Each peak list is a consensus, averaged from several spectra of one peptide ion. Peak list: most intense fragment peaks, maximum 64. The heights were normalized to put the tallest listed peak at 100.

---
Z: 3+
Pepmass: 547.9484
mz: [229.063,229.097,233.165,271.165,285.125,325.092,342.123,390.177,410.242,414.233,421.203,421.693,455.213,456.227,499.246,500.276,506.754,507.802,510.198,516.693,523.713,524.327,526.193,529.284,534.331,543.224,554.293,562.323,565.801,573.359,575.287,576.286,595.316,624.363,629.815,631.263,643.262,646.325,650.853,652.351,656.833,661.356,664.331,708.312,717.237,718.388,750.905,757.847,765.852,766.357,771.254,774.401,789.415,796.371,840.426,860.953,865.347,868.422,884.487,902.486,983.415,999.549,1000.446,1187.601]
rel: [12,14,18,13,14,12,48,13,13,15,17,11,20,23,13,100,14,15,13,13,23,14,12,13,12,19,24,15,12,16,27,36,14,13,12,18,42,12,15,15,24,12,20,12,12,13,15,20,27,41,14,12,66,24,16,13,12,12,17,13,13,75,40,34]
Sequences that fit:
1. DPEIGMPLTIHQYK (0.99)
Intensity explained: 38% | Bonds covered: 7 of 13
What each peak is:
342.123 b3
421.203 y3-NH3
455.213 b4
500.276 y8^2
562.323 internal-PLTIH
565.801 y9^2
575.287 y4
643.262 b6
650.853 y11^2
789.415 y6
884.487 y7-H2O
902.486 y7
999.549 y8
1187.601 y10

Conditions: The sample was taken from Zea mays. MS/MS fragmentation: CID.